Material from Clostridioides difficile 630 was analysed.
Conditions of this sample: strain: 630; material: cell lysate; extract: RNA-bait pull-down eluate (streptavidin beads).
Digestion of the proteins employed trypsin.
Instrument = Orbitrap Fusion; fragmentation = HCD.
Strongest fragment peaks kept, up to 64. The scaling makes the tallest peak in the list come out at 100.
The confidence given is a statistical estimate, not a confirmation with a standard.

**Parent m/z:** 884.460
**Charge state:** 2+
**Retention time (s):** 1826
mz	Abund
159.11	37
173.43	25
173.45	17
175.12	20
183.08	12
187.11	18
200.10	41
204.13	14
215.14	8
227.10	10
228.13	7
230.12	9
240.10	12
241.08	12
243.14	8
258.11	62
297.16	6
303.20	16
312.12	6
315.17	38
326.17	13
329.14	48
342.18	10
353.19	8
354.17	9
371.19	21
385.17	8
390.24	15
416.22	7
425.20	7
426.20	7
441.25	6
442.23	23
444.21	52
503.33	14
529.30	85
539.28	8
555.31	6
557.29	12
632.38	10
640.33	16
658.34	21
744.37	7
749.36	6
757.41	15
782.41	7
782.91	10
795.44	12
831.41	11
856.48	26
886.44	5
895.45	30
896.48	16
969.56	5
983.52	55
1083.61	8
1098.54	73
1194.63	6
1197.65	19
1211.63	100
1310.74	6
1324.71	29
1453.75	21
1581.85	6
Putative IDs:
1) SVQEIIDSTYEISKR	0.99
Modified residues: none | Elemental formula: C76H126N20O28 | Monoisotopic mass: 1766.9050 Da | Explained intensity: 62% | Backbone bonds with an ion: 12 of 14 | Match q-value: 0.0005 | Protein: Protein translocase subunit SecA 2 (secA2, Q183M9) | Position in protein: 682-696 | Species: Clostridioides difficile
Assignments:
y1	175.12
y3	390.24
y4	503.33
y5	632.38
y6	795.44
y7	896.48
y8	983.52
y9	1098.54
y10	1211.63
y11	1324.71
y12	1453.75
b2	187.11
b3	315.17
b4	444.21
b5	557.29
y13-H2O++	782.41
b3-H2O	297.16
b4-H2O	426.20
b5-H2O	539.28
a2	159.11
a4	416.22
a5	529.30
internal EI-CO	215.14
internal VQ	228.13
internal QE-CO	230.12
internal QE-H2O	240.10
internal EI	243.14
internal QE	258.11
internal QEI	371.19
y13-H2O++ isotope	782.91